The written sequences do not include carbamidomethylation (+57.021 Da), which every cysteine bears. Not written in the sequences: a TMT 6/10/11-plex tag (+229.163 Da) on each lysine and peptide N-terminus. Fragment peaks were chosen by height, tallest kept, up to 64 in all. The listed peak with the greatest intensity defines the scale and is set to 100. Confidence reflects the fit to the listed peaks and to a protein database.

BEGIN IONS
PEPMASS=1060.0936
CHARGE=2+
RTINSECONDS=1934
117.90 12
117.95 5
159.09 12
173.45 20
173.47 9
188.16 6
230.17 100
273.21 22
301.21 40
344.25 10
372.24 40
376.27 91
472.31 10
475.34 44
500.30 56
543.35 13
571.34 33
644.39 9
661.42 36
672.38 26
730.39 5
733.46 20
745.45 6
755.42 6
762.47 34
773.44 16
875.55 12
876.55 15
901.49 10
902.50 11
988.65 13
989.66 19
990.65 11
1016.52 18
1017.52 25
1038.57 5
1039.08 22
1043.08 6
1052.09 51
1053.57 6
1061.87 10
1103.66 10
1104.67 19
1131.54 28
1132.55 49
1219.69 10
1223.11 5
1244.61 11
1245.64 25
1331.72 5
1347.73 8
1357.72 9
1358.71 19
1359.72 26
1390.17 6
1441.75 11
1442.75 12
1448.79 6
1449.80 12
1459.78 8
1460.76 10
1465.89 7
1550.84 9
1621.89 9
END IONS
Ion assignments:
376.27	y1 +K
475.34	y2 +V
661.42	y3 +W
762.47	y4 +T
875.55	y5 +L
988.65	y6 +L
1103.66	y7 +D
301.21	b1 +A
372.24	b2 +A
500.30	b3 +Q
571.34	b4 +A
672.38	b5 +T
773.44	b6 +T
901.49	b7 +Q
1016.52	b8 +D
1131.54	b9 +D
1244.61	b10 +L
1357.72	b11 +L
644.39	y3-NH3
745.45	y4-NH3
755.42	b6-H2O
1441.75	b12-NH3
273.21	a1
344.25	a2
472.31	a3
543.35	a4
159.09	imm(W)
230.17	whole tag
902.50	b7 M+1
1442.75	b12-NH3 M+1
Candidate: AAQATTQDDLLTWVK (secure, 99%)
Modifications: only the fixed ones
Formula: C89[13C]8H157N21[15N]2O29
Error: -0.0 ppm
Intensity explained: 61%
Backbone bonds with an ion: 14 of 14
Neutral mass: 2118.173 Da
Stretches of unproven order: none

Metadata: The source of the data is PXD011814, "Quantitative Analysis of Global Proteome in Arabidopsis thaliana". Sampled organism(s): Arabidopsis thaliana. Conditions of this sample: material: seedling. The enzyme used for digestion was trypsin. MS/MS on Q Exactive, fragmentation by HCD.